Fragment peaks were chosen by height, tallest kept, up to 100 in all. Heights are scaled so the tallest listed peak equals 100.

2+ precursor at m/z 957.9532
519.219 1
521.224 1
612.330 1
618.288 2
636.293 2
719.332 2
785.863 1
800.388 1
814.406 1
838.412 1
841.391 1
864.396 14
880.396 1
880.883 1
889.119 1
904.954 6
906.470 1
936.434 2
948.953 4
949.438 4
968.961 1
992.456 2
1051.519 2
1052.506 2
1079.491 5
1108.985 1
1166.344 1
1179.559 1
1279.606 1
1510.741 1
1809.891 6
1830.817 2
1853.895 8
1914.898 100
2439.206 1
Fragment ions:
618.288: b7-18
636.293: b7
719.332: b8-18
785.863: y16(2+)
864.396: y8
948.953: parent-18(2+)
949.438: parent-17(2+)
992.456: y10
1051.519: b12
1079.491: y11
1279.606: y13
1914.898: parent
Best hit: VTSGGSFTVSGAPPDGDHAR
Match probability: 90%
Other candidates: none close
Mods: none
Chemical formula: C80H123N25O30
Monoisotopic mass: 1913.8868 Da
Matched intensity: 75%
Bond coverage: 5 of 19
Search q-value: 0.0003
Measured neutral mass: 1913.892 Da

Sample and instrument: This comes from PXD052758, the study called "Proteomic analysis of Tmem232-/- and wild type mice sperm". Sample origin: Mus musculus. Sample details: material: sperm from caudal epididymis; time: 8 weeks old; multiplexed genotypes: Tmem232 knockout and wild type. Cleaved with trypsin. Spectra from timsTOF Pro. Peaks come from MaxQuant's processed lists, in which most multiply charged fragments are given as 1+.